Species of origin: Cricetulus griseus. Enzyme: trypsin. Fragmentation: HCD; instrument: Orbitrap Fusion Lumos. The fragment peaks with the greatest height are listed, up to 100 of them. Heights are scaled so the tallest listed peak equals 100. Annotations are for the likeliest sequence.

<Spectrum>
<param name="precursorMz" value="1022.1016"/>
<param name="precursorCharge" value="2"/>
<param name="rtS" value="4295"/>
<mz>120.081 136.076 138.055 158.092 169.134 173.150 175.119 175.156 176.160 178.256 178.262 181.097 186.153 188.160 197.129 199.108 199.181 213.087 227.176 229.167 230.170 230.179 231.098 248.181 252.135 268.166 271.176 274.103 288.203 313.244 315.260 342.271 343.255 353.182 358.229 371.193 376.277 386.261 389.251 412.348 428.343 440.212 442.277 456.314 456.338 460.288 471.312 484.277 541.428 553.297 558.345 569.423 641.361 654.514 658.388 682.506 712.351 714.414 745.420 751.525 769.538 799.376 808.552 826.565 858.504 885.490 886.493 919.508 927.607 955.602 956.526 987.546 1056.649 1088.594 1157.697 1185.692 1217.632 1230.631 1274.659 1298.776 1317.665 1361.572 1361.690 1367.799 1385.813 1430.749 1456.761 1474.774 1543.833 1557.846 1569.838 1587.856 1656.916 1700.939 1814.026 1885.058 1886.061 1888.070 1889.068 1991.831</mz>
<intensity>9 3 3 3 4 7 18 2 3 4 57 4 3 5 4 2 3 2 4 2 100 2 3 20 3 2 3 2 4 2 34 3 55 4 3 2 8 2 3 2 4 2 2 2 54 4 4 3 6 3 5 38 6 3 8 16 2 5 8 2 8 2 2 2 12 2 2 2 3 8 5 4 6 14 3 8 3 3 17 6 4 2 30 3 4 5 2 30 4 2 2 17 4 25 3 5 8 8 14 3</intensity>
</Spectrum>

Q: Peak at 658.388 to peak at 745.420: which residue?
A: Gap of 87.032 observed, consistent with residue mass 87.032 for serine (S).

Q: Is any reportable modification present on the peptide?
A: Yes; a TMT 6/10/11-plex tag on the N-terminus.

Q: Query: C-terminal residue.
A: Residue: arginine (R).

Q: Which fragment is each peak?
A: 175.119: y1, 288.203: y2, 389.251: y3, 460.288: y4, 658.388: y6, 745.420: y7, 858.504: y8, 987.546: y9, 1088.594: y10, 1217.632: y11, 1274.659: y12, 1361.690: y13, 1474.774: y14, 1587.856: y15, 1700.939: y16, 343.255: b1, 456.338: b2, 569.423: b3, 682.506: b4, 769.538: b5, 826.565: b6, 955.602: b7, 1056.649: b8, 1185.692: b9, 1298.776: b10, 1385.813: b11, 158.092: y1-NH3, 271.176: y2-NH3, 442.277: y4-H2O, 641.361: y6-NH3, 1456.761: y14-H2O, 1569.838: y15-H2O, 751.525: b5-H2O, 808.552: b6-H2O, 1367.799: b11-H2O, 315.260: a1, 428.343: a2, 541.428: a3, 654.514: a4, 927.607: a7, 1157.697: a9, 181.097: internal PT-H2O, 199.108: internal PT, 199.181: internal LL-CO, 213.087: internal ET-H2O, 227.176: internal LL, 231.098: internal ET, 274.103: internal SGE, 371.193: internal PTAT, 484.277: internal PTATL, 230.170: whole tag

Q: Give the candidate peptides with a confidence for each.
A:
  (+229.16)-ILLLSGETELSPTATLR (confidence 99%)

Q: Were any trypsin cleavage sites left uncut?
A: It has none.